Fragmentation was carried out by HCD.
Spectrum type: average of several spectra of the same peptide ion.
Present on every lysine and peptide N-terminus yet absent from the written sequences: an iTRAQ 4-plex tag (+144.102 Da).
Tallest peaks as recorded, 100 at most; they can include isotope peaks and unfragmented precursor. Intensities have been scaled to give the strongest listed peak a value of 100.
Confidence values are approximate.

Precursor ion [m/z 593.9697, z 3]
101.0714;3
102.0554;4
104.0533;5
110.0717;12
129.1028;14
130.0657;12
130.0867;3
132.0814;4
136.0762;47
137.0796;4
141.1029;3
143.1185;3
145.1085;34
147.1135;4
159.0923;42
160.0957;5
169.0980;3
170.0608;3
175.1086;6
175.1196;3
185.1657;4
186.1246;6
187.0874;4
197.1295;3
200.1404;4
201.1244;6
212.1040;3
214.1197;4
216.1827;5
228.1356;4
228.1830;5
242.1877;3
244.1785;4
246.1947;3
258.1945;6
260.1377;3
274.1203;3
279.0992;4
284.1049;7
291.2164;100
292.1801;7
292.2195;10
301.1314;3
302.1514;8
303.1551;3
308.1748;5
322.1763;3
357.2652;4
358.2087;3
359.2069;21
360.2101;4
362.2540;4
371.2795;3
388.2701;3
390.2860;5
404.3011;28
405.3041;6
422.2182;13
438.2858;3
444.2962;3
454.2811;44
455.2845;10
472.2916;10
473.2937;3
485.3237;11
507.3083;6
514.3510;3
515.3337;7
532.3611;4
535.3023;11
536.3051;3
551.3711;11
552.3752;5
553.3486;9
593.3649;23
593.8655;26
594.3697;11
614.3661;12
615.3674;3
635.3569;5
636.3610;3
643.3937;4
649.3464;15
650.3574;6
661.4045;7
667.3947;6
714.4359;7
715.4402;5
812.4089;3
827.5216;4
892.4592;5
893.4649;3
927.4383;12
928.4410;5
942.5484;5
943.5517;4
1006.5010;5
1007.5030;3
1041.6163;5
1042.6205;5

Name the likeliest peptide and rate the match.
YNLNYDWNVYK, near certain

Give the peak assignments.
136.0762,Y immonium
137.0796,Y immonium+i
145.1085,tag ion
159.0923,W immonium
160.0957,W immonium+i
186.1246,int NV-CO
200.1404,int NL-CO
214.1197,int NV
228.1356,int NL
279.0992,int YD
291.2164,y1
292.2195,y1+i
301.1314,int WN
308.1748,b1
422.2182,b2
454.2811,y2
455.2845,y2+i
507.3083,a3
535.3023,b3
536.3051,b3+i
553.3486,y3
649.3464,b4
650.3574,b4+i
667.3947,y4
812.4089,b5
927.4383,b6
928.4410,b6+i

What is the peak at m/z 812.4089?
The annotation at m/z 812.4089 is b5, which stands for the first 5 residues (YNLNY), charge 1+.